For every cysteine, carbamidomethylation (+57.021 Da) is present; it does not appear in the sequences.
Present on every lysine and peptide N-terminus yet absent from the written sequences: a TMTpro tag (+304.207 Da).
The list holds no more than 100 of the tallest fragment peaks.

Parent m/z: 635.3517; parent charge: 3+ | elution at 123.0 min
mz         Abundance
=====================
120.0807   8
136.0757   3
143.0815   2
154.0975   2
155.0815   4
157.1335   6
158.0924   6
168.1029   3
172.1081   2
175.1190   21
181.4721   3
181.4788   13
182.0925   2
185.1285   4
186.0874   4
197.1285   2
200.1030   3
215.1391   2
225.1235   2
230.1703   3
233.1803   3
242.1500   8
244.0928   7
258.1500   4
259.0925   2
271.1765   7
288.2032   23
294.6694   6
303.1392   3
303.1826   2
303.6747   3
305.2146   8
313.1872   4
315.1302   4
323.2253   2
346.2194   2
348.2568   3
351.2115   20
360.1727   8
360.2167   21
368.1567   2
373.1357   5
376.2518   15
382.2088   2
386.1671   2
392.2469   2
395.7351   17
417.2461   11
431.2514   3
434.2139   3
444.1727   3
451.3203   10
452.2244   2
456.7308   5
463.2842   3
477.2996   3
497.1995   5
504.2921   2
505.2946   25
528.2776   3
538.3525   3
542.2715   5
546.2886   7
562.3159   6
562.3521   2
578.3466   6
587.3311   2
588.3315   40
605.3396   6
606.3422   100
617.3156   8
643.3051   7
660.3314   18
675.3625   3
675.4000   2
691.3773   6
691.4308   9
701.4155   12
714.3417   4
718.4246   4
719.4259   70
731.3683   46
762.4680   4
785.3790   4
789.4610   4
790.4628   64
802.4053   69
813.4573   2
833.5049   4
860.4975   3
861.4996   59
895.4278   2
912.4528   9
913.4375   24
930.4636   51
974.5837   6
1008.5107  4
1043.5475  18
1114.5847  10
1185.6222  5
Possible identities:
1) AETLAALQAANEELR [99%]
Mass error: -0.1 ppm
Share of listed intensity explained: 79%
Source protein: Janus kinase and microtubule-interacting protein 3 (Jakmip3, Q5DTN8)
Neutral mass: 1903.033 Da
What each peak is: 175.1190: y1 +R; 288.2032: y2 +L; 417.2461: y3 +E; 546.2886: y4 +E; 660.3314: y5 +N; 731.3683: y6 +A; 802.4053: y7 +A; 930.4636: y8 +Q; 1043.5475: y9 +L; 1114.5847: y10 +A; 1185.6222: y11 +A; 376.2518: b1 +A; 505.2946: b2 +E; 606.3422: b3 +T; 719.4259: b4 +L; 790.4628: b5 +A; 861.4996: b6 +A; 974.5837: b7 +L; 158.0924: y1-NH3; 271.1765: y2-NH3; 528.2776: y4-H2O; 643.3051: y5-NH3; 714.3417: y6-NH3; 785.3790: y7-NH3; 912.4528: y8-H2O; 913.4375: y8-NH3; 456.7308: y8-H2O++; 691.3773: y13-H2O++; 588.3315: b3-H2O; 701.4155: b4-H2O; 348.2568: a1; 477.2996: a2; 578.3466: a3; 691.4308: a4; 762.4680: a5; 833.5049: a6; 143.0815: internal-AA; 157.1335: internal-LA-CO; 172.1081: internal-QA-CO; 185.1285: internal-LA; 186.0874: internal-AN; 197.1285: internal-TL-H2O; 200.1030: internal-QA; 215.1391: internal-TL; 242.1500: internal-LQ; 244.0928: internal-NE; 259.0925: internal-EE; 313.1872: internal-ALQ; 315.1302: internal-ANE; 373.1357: internal-NEE; 386.1671: internal-AANE; 444.1727: internal-ANEE; 305.2146: whole tag

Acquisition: The study's record names Homo sapiens and Mus musculus. Sample details: run type: fraction series; material: hippocampus; tmt channels: wild type and Crbn knockout mice (4 each); fraction: 7. The digesting enzyme was trypsin. Data were collected with HCD fragmentation on Orbitrap Eclipse.